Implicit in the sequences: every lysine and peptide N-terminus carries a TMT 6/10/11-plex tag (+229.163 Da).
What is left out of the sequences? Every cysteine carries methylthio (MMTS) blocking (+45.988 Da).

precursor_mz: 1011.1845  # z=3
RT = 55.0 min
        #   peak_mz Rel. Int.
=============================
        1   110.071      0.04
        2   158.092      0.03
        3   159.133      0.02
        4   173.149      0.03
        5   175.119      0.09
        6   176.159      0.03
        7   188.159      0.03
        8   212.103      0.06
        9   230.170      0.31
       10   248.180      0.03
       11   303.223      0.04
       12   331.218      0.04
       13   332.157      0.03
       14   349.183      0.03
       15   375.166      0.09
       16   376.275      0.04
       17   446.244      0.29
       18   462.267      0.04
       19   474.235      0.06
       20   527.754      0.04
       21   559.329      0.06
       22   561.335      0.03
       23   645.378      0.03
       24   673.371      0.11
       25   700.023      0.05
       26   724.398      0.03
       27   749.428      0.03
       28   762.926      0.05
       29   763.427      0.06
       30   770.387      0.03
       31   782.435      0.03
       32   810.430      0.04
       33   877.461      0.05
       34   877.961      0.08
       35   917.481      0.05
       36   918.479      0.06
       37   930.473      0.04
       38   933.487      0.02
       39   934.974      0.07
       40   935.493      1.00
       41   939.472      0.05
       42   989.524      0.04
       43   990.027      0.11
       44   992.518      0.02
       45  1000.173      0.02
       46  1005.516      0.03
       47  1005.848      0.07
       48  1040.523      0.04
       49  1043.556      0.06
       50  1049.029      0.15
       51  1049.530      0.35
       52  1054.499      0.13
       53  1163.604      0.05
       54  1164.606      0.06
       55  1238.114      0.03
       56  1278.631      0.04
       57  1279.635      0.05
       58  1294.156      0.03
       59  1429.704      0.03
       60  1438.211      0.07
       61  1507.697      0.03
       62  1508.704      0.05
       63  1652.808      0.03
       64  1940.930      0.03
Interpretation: TDLNHEN(deam)LKGGDDLDPNYVLSSR (confidence 99%)
Modifications: deamidation on N7
Monoisotopic mass: 3030.5300 Da
Precursor error: +0.5 ppm
Backbone bonds with an ion: 16 of 22
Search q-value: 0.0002
Species: Mus musculus
Measured neutral mass: 3030.532 Da
Labelled peaks: imm H at 110.071 | y1-NH3 at 158.092 | y1 at 175.119 | internal PN at 212.103 | tag ion at 230.170 | a1 at 303.223 | b1 at 331.218 | y3-NH3 at 332.157 | y3 at 349.183 | internal PNY at 375.166 | b2 at 446.244 | y4 at 462.267 | internal PNYV at 474.235 | b7²⁺ at 527.754 | b3 at 559.329 | y5 at 561.335 | a4 at 645.378 | b4 at 673.371 | y6 at 724.398 | b9²⁺ at 762.926 | b9²⁺ M+1 at 763.427 | b10-H2O²⁺ at 782.435 | b5 at 810.430 | b12²⁺ at 877.461 | b12²⁺ M+1 at 877.961 | y8-H2O at 917.481 | b13²⁺ at 934.974 | y8 at 935.493 | b6 at 939.472 | y16²⁺ at 989.524 | p-NH3³⁺ at 1005.516 | p-NH3³⁺ M+1 at 1005.848 | b15-NH3²⁺ at 1040.523 | b15²⁺ at 1049.029 | b15²⁺ M+1 at 1049.530 | b7 at 1054.499 | y10 at 1163.604 | y10 M+1 at 1164.606 | y11 at 1278.631 | y11 M+1 at 1279.635 | y14 at 1507.697 | y14 M+1 at 1508.704

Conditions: Sample species: Mus musculus. Sample details: strain: C57BL/6J; material: quadriceps muscle; extract: TiO2 phosphopeptide enrichment (acetyl-lysine flow-through); sex: female; mixed groups: young, aged, aged + Corylin, pooled reference. Enzyme: trypsin. Instrument = Orbitrap Fusion Lumos.